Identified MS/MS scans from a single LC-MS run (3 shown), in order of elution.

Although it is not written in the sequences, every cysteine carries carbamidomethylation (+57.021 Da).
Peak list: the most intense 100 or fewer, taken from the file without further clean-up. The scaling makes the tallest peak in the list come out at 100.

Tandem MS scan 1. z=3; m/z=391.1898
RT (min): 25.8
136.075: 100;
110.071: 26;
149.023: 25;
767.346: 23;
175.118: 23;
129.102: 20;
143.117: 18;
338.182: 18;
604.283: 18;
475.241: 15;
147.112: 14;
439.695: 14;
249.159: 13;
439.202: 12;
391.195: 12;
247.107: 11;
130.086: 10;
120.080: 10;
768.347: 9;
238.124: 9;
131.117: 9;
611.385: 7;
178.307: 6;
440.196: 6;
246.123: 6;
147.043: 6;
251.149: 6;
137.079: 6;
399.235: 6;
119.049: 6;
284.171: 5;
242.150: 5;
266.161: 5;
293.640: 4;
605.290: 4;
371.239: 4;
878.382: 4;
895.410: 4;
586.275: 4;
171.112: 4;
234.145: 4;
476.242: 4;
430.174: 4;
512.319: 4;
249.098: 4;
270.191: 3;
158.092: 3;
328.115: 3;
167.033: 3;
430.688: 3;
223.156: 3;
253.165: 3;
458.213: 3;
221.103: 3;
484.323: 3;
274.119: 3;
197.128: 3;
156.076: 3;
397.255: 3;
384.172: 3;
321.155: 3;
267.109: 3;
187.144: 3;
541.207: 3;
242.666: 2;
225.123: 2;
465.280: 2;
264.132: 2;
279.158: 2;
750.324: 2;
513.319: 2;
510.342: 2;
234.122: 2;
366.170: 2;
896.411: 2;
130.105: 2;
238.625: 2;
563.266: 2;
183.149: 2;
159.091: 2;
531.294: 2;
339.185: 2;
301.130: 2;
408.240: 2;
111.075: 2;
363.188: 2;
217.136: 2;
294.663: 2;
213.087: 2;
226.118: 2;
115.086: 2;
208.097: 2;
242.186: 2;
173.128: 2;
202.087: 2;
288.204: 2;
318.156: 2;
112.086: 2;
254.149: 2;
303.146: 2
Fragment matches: y1 175.12 | y2 338.18 | y3 475.24 | y3^2 238.12 | y4 604.28 | y5 767.35 | y6 895.41 | y1-NH3 158.09 | y2-NH3 321.16 | y3-NH3 458.21 | y4-H2O 586.28 | y4-H2O^2 293.64 | y5-NH3 750.32 | y6-NH3 878.38 | y6-H2O^2 439.20 | y6-NH3^2 439.70 | a2 249.16 | internal LQ 242.15 | internal EH-H2O 249.10 | internal EH 267.11 | internal HY 301.13 | internal YEH 430.17 | immonium H 110.07 | immonium R-NH3 112.09 | immonium Y 136.08 | immonium H+i 111.08 | immonium Y+i 137.08 | y3^2+i 238.63 | y2+i 339.19 | y6-NH3^2+i 440.20 | y3+i 476.24 | y4+i 605.29 | y5+i 768.35 | y6+i 896.41
Ranked matches: {"YLQYEHYR": "firm, 99%"}

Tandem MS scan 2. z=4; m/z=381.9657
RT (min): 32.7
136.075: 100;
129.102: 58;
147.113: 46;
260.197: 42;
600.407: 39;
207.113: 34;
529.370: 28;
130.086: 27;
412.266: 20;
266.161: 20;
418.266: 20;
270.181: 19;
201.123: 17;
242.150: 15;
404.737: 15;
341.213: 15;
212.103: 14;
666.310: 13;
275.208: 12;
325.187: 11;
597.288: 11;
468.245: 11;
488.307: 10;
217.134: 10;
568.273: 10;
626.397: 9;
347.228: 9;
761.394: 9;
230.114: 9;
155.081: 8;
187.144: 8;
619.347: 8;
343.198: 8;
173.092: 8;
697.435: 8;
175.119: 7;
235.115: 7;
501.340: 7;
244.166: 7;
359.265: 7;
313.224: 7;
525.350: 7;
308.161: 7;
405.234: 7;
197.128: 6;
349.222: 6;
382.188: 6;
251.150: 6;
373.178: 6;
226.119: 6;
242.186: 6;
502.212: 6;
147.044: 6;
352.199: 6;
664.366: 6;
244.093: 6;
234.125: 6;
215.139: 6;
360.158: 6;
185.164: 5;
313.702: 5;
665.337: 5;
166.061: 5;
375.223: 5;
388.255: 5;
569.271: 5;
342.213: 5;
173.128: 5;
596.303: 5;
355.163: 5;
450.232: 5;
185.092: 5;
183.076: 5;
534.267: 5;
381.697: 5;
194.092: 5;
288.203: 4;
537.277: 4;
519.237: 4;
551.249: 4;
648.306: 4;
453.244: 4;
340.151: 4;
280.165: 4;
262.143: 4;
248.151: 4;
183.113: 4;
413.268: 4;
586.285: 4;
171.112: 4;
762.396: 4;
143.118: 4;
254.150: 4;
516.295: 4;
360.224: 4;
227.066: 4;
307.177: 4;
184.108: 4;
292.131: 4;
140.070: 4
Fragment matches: y1 147.11 | y2 275.21 | y3 412.27 | y4 525.35 | y5 626.40 | y5^2 313.70 | y6 697.44 | y6^2 349.22 | y9^3 352.20 | b2 230.11 | b3 343.20 | b5 586.29 | y1-H2O 129.10 | y1-NH3 130.09 | y7-H2O^2 404.74 | y7-NH3^2 405.23 | b2-H2O 212.10 | b3-H2O 325.19 | b4-H2O 453.24 | b5-H2O 568.27 | y3+i 413.27 | b5-H2O+i 569.27
Ranked matches: {"QTIQDLEATIHKK": "firm, 99%"}

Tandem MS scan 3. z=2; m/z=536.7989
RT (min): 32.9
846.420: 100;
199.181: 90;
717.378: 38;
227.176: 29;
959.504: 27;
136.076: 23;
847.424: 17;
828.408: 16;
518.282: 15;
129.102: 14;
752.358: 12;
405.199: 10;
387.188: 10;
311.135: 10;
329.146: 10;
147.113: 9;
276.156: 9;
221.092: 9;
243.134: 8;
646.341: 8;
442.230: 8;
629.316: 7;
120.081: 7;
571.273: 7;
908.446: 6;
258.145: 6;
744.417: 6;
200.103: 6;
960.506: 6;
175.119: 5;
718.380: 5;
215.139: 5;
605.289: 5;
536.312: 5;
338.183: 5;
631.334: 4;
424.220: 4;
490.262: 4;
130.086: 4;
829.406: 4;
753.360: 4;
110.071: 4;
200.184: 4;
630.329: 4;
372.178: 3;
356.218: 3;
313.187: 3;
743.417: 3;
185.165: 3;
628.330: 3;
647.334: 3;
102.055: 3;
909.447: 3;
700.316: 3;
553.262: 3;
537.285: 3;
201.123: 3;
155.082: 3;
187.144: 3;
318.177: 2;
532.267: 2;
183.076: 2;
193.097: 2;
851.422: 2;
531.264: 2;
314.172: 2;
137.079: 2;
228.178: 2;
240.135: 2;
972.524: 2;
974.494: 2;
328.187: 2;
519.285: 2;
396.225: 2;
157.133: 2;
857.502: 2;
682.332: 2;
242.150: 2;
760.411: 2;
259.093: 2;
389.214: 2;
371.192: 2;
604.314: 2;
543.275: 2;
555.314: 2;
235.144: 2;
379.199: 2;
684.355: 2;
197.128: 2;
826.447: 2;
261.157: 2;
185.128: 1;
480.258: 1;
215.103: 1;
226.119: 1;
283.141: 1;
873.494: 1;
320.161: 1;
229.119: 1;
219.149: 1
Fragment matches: y1 147.11 | y2 276.16 | y3 405.20 | y4 518.28 | y5 646.34 | y6 717.38 | y7 846.42 | y8 959.50 | y8^2 480.26 | b2 227.18 | b3 356.22 | b5 555.31 | y1-H2O 129.10 | y1-NH3 130.09 | y2-H2O 258.15 | y3-H2O 387.19 | y5-H2O 628.33 | y5-NH3 629.32 | y7-H2O 828.41 | a2 199.18 | internal AQ 200.10 | internal LE-CO 215.14 | internal QL 242.15 | internal LE 243.13 | internal EE 259.09 | internal EAQ-H2O 311.14 | internal AQL 313.19 | internal LEA 314.17 | internal EAQ 329.15 | internal QLE 371.19 | internal LEE 372.18 | internal LEAQ 442.23 | immonium E 102.06 | a2+i 200.18 | b2+i 228.18 | y4+i 519.29 | y6+i 718.38 | y7-H2O+i 829.41 | y7+i 847.42 | y8+i 960.51
Ranked matches: {"LLEAQLEEK": "firm, 99%"}

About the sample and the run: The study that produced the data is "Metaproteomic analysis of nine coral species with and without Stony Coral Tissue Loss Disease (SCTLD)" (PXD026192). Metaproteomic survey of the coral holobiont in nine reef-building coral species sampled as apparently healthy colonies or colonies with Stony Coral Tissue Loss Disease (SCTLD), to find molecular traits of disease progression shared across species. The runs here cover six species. Sample conditions: organism: Dichocoenia stokesii; material: coral nubbin (tissue with skeleton). The sample was digested using trypsin. The instrument in this experiment was Orbitrap Fusion Lumos.